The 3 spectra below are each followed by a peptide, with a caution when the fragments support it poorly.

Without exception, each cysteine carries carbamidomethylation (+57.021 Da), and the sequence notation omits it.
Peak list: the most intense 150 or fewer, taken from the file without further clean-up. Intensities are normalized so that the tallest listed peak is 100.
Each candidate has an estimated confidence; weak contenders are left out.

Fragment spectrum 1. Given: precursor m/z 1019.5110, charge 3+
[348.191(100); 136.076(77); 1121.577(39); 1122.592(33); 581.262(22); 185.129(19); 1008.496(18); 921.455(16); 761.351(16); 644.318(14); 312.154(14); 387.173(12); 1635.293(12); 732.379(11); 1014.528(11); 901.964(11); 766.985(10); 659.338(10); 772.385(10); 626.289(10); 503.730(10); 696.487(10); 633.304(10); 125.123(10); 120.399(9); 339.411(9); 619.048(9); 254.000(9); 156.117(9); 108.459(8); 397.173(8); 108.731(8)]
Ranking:
1. IAYIPDVAAYVSN(+0.98)GGGADTVISNLLMESSK	55%
2. IAYIPDVAAYVSNGGGADTVISNLLMESSK isolated at M+1	5%
The 1 Da shift has two readings: isotope or deamidation.
Interpreted peaks (top candidate): 136.076 imm(Y), 185.129 b(2)+, 312.154 internal PDV, 348.191 b(3)+, 581.262 y(5)+, 921.455 y(8)+, 1008.496 y(9)+, 1121.577 y(10)+

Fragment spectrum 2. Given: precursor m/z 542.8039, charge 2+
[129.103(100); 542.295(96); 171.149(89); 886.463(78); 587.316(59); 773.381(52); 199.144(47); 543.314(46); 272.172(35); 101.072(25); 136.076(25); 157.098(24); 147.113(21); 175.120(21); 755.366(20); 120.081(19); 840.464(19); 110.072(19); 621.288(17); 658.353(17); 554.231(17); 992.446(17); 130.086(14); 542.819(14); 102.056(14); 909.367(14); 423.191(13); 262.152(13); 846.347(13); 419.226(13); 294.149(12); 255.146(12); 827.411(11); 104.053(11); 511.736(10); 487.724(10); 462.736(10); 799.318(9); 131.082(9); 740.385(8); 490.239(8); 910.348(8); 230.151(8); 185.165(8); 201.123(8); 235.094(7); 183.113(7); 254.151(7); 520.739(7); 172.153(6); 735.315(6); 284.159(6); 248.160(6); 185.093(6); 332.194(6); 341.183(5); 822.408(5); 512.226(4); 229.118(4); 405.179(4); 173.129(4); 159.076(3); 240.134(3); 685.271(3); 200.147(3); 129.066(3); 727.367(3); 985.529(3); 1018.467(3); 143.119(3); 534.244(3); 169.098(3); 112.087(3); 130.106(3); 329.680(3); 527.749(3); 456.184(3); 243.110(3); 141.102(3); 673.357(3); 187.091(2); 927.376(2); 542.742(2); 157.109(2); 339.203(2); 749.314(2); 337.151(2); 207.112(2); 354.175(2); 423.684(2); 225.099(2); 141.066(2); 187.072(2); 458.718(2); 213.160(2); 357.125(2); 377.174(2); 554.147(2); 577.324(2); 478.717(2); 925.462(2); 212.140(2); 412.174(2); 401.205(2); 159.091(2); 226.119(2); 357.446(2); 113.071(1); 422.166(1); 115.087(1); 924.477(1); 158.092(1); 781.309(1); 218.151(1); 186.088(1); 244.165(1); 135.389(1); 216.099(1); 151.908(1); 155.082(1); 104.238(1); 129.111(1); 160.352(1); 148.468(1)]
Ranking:
1. VVIS(+27.99)APASGGAK	90%
Interpreted peaks: 129.103 y(1)-H2O+, 130.086 y(1)-NH3+, 130.106 y(1)-H2O+ isotope, 147.113 y(1)+, 171.149 a(2)+, 172.153 a(2)+ isotope, 186.088 internal GGA, 199.144 b(2)+, 200.147 b(2)+ isotope, 201.123 y(2)-NH3+, 216.099 internal ASG, 218.151 y(2)+, 240.134 internal APA, 329.680 y(8)++, 332.194 y(4)+, 419.226 y(5)+, 587.316 y(7)+, 658.353 y(8)+, 755.366 y(9)-H2O+, 773.381 y(9)+, 886.463 y(10)+, 985.529 y(11)+

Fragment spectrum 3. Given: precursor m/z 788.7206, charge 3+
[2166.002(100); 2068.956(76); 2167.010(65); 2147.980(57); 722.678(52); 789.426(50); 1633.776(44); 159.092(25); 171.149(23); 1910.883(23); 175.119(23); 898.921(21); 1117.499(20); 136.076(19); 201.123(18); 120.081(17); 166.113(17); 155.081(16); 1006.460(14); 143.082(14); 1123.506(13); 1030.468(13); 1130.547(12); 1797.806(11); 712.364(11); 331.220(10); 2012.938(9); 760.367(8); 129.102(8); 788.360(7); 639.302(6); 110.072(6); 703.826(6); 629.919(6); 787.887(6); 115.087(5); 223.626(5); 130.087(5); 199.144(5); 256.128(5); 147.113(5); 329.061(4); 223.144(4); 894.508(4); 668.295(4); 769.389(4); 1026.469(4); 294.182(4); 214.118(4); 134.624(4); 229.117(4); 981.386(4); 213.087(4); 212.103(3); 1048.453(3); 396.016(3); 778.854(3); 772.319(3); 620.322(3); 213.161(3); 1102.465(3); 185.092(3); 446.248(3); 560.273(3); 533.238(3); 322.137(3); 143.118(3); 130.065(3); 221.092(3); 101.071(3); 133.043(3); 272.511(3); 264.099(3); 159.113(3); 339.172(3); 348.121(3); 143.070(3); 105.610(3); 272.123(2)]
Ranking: not identified

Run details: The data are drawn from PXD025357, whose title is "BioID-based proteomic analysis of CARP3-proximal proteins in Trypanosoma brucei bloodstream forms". Taxon: Trypanosoma brucei. Proteolysis was carried out with trypsin. MS instrument: Q Exactive. Multiply charged fragments may be listed at their singly charged m/z, since the data were charge-deconvoluted.